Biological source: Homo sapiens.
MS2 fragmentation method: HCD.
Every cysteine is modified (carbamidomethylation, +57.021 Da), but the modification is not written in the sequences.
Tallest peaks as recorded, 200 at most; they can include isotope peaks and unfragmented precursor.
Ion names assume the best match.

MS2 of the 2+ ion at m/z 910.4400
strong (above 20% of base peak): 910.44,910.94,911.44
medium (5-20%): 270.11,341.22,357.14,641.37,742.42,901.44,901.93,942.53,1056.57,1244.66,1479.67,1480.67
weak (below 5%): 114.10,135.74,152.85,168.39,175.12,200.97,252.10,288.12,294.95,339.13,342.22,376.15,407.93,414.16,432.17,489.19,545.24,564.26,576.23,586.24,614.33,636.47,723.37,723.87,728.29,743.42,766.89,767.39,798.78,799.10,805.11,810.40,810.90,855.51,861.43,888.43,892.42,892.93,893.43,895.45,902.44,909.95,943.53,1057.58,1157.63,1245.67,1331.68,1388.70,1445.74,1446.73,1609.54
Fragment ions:
prec^2	910.44
prec^2 13C	910.94
prec^2 13C2	911.44
y6	641.37
y3	341.22
prec-NH3^2	901.93
y7	742.42
y10	1056.57
y12	1244.66
y9	942.53
prec-H2O^2	901.44
b3-H2O	270.11
b16 13C	1480.67
b4-H2O	357.14
b16	1479.67
b5-H2O	414.16
y11	1157.63
y16^2	766.89
prec-NH3^2 13C	902.44
y16^2 13C	767.39
y8	855.51
b6	489.19
y15	1445.74
y15 13C	1446.73
y15^2	723.37
y13	1331.68
y17^2 13C	810.90
y7 13C	743.42
y10 13C	1057.58
y17^2	810.40
b3	288.12
y12 13C	1245.67
y14	1388.70
b5	432.17
b7	576.23
y9 13C	943.53
y3 13C	342.22
Assignment: (+42.01)-GTSSGGSSTNSLTGSRPPK
P(correct): 0.99
Modifications: acetylation on the N-terminus | Molecular formula: C72H122N24O31 | Calculated monoisotopic mass: 1818.8708 Da | Precursor error: -2.9 ppm | Species: Homo sapiens | Neutral mass: 1818.865 Da | Order not fixed by the main ion series: G1-T2, G14-R16, P17-K19